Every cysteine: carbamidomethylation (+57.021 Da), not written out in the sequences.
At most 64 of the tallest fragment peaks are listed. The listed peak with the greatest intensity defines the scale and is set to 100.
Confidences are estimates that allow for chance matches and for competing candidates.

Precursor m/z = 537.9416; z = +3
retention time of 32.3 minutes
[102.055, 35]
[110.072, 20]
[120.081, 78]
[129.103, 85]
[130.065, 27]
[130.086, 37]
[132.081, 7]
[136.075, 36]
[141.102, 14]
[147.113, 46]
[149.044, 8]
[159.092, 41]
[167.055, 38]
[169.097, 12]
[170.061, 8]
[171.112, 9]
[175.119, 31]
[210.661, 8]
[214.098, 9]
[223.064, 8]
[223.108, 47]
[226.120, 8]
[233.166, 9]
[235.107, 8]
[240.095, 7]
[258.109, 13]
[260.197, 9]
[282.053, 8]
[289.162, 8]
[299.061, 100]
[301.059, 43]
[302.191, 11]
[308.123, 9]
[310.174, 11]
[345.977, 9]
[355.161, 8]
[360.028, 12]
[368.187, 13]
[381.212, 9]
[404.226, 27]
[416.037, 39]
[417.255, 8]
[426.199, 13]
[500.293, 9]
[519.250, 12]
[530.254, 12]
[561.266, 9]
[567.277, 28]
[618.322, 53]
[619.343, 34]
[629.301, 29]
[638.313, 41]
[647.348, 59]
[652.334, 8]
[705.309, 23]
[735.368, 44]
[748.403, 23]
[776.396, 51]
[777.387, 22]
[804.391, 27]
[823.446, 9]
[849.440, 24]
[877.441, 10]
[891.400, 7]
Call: RLFTEETPAGEAYK 0.90
PTMs: none; Calculated mass: 1610.7940 Da; Precursor error: +5.5 ppm; Explained intensity: 46%; Order taken from the database: R1-F3, T4-E5, G10-E11
Labelled peaks:
mz,ion
102.055,E immonium
120.081,F immonium
129.103,y1-H2O
130.086,y1-NH3
136.075,Y immonium
147.113,y1
226.120,int PAG
240.095,int AGE-H2O
258.109,int AGE
310.174,y2
355.161,int PAGE
368.187,y7(2+)
381.212,y3
417.255,b3
426.199,int PAGEA
500.293,b4-H2O
567.277,y5
638.313,y6
647.348,b5
735.368,y7
748.403,a6
776.396,b6
849.440,a7
877.441,b7

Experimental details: The sample was prepared from Phaeodactylum tricornutum. Sample conditions: strain: Pt1 CCMP2561; material: cells; time: 7 days. Digestion of the proteins employed trypsin. Spectra from Q Exactive HF, fragmentation method HCD.